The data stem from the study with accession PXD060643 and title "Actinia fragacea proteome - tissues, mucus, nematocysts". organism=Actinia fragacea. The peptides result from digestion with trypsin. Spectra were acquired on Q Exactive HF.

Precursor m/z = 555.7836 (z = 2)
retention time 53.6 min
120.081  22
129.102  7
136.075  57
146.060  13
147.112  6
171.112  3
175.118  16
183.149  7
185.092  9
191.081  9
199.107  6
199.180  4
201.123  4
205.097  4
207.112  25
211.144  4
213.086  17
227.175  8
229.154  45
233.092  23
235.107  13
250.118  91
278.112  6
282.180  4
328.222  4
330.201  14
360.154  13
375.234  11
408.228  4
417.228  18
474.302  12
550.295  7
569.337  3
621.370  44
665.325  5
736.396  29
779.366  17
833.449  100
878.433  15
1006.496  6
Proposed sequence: NYPDFVSLR (very strong, 99%)
Modifications: none; Error: +1.9 ppm; Matched intensity: 64%; Cleavages seen: 6 of 8; Source protein: H(+)-transporting two-sector ATPase (LOC116298244, A0A6P8IB06); Position in protein: 472-480; Stretches of unproven order: N1-Y2, S7-L8
Peak assignments: 175.118 is y(1), 375.234 is y(3), 474.302 is y(4), 621.370 is y(5), 736.396 is y(6), 833.449 is y(7), 417.228 is y(7)++, 278.112 is b(2), 250.118 is a(2), 185.092 is internal-PD-CO, 201.123 is internal-SL, 213.086 is internal-PD, 360.154 is internal-PDF, 120.081 is immonium F, 136.075 is immonium Y